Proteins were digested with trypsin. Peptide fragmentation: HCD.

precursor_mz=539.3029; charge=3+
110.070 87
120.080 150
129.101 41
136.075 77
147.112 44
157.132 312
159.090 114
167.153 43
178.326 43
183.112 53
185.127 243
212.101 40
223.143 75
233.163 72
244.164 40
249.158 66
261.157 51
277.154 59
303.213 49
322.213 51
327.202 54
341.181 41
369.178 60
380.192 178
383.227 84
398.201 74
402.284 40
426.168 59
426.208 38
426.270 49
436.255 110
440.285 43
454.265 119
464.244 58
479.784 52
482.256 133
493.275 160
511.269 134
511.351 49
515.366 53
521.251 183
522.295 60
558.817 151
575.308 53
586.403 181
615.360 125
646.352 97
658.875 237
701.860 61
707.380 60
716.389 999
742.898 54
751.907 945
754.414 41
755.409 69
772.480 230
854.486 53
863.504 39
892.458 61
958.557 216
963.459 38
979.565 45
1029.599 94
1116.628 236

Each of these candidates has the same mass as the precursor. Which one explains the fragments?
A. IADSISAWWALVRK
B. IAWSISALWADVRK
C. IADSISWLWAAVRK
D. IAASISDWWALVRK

Option A, IADSISAWWALVRK.

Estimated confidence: confident, 99%
Fragment matches: [(129.101, "y(1)-H2O"), (147.112, "y(1)"), (157.132, "a(2)"), (159.090, "imm. W"), (185.127, "b(2)"), (303.213, "y(2)"), (369.178, "b(4)-H2O"), (402.284, "y(3)"), (479.784, "y(7)++"), (482.256, "b(5)-H2O"), (515.366, "y(4)"), (558.817, "y(9)++"), (586.403, "y(5)"), (615.360, "y(10)++"), (658.875, "y(11)++"), (707.380, "y(12)-H2O++"), (716.389, "y(12)++"), (742.898, "y(13)-H2O++"), (751.907, "y(13)++"), (772.480, "y(6)"), (958.557, "y(7)"), (1029.599, "y(8)"), (1116.628, "y(9)")]